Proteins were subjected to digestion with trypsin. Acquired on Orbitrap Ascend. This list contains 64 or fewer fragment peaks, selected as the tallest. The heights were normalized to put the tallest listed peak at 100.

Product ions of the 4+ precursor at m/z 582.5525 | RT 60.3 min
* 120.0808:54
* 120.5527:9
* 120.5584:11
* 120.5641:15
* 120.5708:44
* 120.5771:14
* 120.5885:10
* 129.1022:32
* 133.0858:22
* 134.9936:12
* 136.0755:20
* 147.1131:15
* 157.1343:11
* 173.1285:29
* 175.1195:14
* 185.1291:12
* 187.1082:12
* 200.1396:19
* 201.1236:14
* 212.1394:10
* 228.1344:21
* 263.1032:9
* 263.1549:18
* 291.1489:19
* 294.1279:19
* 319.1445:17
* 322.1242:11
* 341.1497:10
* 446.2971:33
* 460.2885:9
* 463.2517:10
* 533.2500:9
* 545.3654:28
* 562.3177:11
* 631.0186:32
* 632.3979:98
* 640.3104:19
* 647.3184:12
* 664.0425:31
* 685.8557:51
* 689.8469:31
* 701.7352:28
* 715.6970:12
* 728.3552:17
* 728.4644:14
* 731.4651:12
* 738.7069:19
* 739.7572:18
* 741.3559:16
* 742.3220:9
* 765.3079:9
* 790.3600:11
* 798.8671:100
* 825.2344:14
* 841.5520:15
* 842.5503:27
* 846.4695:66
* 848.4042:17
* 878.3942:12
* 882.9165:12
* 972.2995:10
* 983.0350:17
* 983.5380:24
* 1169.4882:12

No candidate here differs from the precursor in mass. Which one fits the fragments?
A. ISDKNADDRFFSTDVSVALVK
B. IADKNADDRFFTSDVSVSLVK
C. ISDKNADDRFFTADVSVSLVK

Choose B, IADKNADDRFFTSDVSVSLVK. The b and y ions that match come to 3 for A, 12 for B and 10 for C.

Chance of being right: 99%
Labelled peaks:
mz,ion
120.08,imm F
129.10,y(1)-H2O
147.11,y(1)
157.13,a(2)
185.13,b(2)
446.30,y(4)
545.37,y(5)
632.40,y(6)
647.32,b(11)++
728.36,b(7)
731.47,y(7)
738.71,y(20)+++
741.36,b(13)++
790.36,b(14)-NH3++
798.87,b(14)++
848.40,b(15)++
882.92,b(16)-H2O++